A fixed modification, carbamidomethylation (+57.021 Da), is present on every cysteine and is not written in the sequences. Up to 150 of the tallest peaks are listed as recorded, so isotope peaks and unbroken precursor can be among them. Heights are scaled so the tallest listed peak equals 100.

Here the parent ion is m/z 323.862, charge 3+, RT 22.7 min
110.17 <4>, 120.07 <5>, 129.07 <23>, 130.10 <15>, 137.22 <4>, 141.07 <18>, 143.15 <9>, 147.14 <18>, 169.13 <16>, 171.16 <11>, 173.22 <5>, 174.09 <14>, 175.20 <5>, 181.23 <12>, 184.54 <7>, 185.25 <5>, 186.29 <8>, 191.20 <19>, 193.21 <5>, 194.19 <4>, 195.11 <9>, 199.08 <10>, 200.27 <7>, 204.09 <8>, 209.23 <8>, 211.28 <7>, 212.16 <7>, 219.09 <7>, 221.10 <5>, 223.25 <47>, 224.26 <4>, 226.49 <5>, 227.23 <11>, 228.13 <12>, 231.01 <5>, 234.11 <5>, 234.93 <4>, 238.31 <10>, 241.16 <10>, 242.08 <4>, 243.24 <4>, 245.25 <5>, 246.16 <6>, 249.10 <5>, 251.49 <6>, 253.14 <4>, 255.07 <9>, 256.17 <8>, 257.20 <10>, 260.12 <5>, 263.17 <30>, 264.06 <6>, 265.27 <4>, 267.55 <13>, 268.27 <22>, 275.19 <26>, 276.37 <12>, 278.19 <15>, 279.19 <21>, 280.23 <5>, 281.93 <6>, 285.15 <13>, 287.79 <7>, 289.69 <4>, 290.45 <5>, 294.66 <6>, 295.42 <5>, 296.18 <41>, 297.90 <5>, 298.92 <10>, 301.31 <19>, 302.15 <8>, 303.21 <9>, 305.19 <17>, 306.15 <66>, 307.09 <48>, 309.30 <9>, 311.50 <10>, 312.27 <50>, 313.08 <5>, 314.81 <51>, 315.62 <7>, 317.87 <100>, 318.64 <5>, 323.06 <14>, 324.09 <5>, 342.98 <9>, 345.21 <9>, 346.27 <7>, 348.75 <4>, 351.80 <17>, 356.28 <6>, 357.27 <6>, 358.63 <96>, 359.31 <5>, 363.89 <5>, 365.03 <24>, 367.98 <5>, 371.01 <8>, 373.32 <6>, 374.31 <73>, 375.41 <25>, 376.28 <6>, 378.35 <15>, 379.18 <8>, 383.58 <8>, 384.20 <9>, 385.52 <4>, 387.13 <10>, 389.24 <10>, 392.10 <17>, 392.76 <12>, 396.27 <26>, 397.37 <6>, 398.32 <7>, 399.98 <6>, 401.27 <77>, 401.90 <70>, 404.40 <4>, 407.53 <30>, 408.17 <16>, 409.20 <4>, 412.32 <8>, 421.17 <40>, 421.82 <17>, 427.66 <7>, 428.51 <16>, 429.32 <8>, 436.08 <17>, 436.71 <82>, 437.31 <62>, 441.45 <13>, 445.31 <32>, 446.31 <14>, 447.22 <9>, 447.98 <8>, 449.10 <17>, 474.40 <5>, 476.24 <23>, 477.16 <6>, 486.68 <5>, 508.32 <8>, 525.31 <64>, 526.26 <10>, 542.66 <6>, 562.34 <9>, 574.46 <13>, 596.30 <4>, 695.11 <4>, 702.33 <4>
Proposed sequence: PAVQEAVKK 99%
Share of listed intensity explained: 31%; Cleavages seen: 8 of 8; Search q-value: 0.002; Protein match: Chaperone protein DnaK (dnaK, A6QHC3); Location: 317-325; Species: Staphylococcus aureus; Measured neutral mass: 968.564 Da; Termini: one end was not made by the enzyme; Order not shown by the fragments: none
Fragment ions: 147.14 y1; 169.13 b2; 223.25 y4++; 257.20 y2-H2O; 263.17 b5++; 268.27 b3; 275.19 y2; 298.92 b6++; 317.87 parent-H2O+++; 351.80 y6++; 374.31 y3; 375.41 y3 13C; 396.27 b4; 397.37 b4 13C; 401.27 y7++; 412.32 b8++; 436.71 y8++; 445.31 y4; 525.31 b5; 526.26 b5 13C; 574.46 y5; 596.30 b6

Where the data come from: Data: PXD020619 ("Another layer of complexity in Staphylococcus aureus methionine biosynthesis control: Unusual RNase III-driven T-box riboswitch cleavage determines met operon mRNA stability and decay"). Taxonomy: Staphylococcus aureus subsp. aureus str. Newman. Glass-bead lysis, TCEP reduction, iodoacetamide alkylation, tryptic in-solution digest, C18 ZipTip desalting; nanoLC (20 cm C18, 180 min acetonitrile gradient) on Orbitrap Elite/Velos Pro, full scan at 60,000 resolution, top-20 CID MS/MS in ion trap. Enzyme used for proteolysis: trypsin. Fragment ions were generated by CID. Fragment masses are of low resolution, good to about 0.5 m/z.